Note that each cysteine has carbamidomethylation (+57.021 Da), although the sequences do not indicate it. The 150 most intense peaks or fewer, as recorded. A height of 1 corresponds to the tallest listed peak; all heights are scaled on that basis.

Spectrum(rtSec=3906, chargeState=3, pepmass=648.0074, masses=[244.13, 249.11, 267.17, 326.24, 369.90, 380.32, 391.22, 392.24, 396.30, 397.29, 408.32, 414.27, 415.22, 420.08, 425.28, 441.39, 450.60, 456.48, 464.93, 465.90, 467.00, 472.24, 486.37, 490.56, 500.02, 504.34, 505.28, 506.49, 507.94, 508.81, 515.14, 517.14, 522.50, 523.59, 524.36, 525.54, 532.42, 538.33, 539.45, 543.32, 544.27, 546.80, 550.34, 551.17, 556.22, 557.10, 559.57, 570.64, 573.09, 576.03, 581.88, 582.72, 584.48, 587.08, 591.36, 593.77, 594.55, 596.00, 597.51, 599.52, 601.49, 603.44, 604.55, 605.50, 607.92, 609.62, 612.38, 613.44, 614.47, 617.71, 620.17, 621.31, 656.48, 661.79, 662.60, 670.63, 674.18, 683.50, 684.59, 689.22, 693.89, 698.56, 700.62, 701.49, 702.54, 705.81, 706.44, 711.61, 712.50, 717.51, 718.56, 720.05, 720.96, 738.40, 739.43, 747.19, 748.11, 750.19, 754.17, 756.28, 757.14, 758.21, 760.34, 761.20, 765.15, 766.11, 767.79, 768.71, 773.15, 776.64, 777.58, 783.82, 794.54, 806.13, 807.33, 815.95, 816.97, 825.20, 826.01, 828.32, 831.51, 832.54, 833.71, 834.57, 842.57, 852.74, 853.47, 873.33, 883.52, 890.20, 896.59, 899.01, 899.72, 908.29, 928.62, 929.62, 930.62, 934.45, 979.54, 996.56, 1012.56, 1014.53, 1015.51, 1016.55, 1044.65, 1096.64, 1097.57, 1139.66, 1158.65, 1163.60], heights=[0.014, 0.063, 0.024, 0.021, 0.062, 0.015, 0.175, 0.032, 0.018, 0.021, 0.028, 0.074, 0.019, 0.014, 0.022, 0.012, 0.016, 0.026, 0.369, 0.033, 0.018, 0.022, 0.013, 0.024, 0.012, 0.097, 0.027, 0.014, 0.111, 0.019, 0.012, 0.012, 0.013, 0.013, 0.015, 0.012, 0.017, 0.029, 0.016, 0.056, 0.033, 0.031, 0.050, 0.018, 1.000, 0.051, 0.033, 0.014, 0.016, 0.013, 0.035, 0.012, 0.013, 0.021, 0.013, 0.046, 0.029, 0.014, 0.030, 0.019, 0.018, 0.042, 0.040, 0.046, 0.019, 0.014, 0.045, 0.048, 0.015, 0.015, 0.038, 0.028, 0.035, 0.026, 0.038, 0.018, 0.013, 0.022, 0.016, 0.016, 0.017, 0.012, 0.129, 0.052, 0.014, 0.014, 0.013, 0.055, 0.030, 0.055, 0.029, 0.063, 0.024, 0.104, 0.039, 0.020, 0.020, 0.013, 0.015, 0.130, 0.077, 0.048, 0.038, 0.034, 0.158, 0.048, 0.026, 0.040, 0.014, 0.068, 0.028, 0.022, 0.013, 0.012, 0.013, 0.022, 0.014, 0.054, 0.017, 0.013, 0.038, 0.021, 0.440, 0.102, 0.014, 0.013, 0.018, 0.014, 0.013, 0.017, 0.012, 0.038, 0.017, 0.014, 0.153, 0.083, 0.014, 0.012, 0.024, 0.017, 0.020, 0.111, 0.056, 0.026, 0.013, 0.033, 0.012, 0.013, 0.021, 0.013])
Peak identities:
391.22: y3
504.34: y4
603.44: y5
717.51: y6
831.51: y7
928.62: y8
464.93: y8^2
1158.65: y10
700.62: y12^2
765.15: y13^2
833.71: y14^2
414.27: b3
543.32: b4
656.48: b5
1014.53: b8
507.94: b8^2
613.44: b10^2
556.22: b9^2 or y14^3
756.28: y13-H2O^2 or y13-NH3^2
392.24: y3 isotope
415.22: b3 isotope
505.28: y4 isotope
718.56: y6 isotope
832.54: y7 isotope
929.62: y8 isotope
1015.51: b8 isotope
First choice: YIHELKDDPNNVLPFK
Match confidence: very high, 99%
Chemical formula: C90H136N22O26
Calculated mass: 1940.9996 Da
Mass error: +0.4 ppm
Explained intensity: 53%
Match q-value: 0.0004
Protein match: P146 adhesin like-protein, p97 paralog (p146, Q5ZZM3)
Residues: 241-256
Precursor neutral mass: 1941.000 Da

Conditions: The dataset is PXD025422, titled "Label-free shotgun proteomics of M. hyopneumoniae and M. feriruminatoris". Species listed for the study: Mesomycoplasma hyopneumoniae 232 and Mycoplasma feriruminatoris. Whole-proteome label-free shotgun comparison of a slow-growing mycoplasma (M. hyopneumoniae) and a fast-growing one (M. feriruminatoris) to study proteome features linked to growth rate. Cells of each species were grown in their own medium, lysed with urea or SDS buffer, with two biological replicates per condition and species. Experimental condition: strain: 232; material: cells; medium: Hayflick medium without glucose with 0.5% sodium pyruvate; time: 48 h growth. Proteins were proteolysed with trypsin. Fragmentation by CID; spectra measured on LTQ Orbitrap Velos. Fragment tolerance: 0.5 m/z.